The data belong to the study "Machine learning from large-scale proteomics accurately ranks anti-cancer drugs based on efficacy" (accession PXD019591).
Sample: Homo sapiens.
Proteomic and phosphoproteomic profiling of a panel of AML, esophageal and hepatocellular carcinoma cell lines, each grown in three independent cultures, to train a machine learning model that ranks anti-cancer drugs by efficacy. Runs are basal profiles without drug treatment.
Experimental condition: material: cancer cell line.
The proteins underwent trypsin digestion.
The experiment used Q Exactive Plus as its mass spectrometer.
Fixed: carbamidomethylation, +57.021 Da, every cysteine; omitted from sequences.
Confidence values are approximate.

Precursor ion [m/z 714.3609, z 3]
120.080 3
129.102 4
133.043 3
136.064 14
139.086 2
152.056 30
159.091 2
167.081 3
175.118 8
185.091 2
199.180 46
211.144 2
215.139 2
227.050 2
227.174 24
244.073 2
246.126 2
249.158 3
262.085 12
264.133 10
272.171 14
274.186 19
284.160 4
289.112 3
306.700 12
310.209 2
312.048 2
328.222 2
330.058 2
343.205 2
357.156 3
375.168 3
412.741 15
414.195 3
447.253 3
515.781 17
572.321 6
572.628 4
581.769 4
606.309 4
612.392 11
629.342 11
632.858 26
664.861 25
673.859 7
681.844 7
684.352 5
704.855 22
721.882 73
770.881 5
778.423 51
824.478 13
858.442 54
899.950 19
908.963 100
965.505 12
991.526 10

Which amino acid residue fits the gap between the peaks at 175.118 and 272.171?
Taking the difference yields 97.053, in agreement with proline (P), residue mass 97.053.

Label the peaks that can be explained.
y1	175.118
y2	272.171
y5	612.392
y5²⁺	306.700
y7	824.478
y7²⁺	412.741
b2	227.174
b3	328.222
y8-H3PO4²⁺	447.253
y9-H3PO4²⁺	515.781
y10-H3PO4²⁺	572.321
y11-H3PO4²⁺	629.342
y13-H3PO4²⁺	721.882
y14-H3PO4²⁺	778.423
y15-H3PO4²⁺	858.442
y16-H3PO4²⁺	908.963
y17-H3PO4²⁺	965.505
b3-H2O	310.209
a2	199.180
int(LT)	215.139
int(TC-H2O)	244.073
int(TC)	262.085
int(LTC-H2O)	357.156
int(LTC)	375.168
imm. C(cam)	133.043

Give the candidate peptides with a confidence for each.
LLTCLGQNLHS[Phospho]PDLARPR
Match confidence: 0.99

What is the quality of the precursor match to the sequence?
The calculated m/z is 714.3610, so the error is -0.2 ppm.

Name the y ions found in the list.
y1, y2, y5 and y7.

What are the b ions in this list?
b2 and b3.

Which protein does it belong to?
Microtubule-associated serine/threonine-protein kinase 4 (MAST4, O15021), residues 1937 to 1954.